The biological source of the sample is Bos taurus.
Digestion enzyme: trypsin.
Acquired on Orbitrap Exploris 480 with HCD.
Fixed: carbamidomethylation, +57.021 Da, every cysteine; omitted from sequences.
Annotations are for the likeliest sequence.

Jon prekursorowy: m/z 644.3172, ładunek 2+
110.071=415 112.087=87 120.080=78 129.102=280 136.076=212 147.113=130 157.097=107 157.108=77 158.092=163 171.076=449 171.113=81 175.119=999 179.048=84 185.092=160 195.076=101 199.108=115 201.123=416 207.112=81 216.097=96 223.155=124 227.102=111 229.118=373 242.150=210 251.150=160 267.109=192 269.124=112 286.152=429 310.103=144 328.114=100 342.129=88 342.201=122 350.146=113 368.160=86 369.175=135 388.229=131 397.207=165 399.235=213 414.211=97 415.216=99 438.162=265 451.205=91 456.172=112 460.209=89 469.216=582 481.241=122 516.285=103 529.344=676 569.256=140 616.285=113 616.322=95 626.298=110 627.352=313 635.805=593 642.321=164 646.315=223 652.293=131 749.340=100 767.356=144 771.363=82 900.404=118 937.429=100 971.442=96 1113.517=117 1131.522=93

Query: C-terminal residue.
R (arginine).

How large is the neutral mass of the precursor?
A neutral mass of 1286.620 Da follows from (m/z − 1.00728) × 2.

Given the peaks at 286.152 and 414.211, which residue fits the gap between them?
Gap 128.059: glutamine (Q), residue mass 128.059.

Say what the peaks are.
y1+ (175.119) | y4+ (388.229) | y6+ (646.315) | y10+ (1131.522) | b2+ (286.152) | b3+ (414.211) | b5+ (642.321) | b6+ (771.363) | b7+ (900.404) | b8+ (971.442) | b10+ (1113.517) | y1-H2O+ (157.108) | y1-NH3+ (158.092) | b2-NH3+ (269.124) | p-NH3++ (635.805) | imm(R-NH3) (112.087)

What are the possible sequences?
REQLDEEAAAR
How sure: 99%

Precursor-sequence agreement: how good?
Theoretical m/z = 644.3180, thus error = -1.3 ppm.

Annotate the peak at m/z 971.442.
The ion b8+ accounts for m/z 971.442: the first 8 residues (REQLDEEA), charge 1+.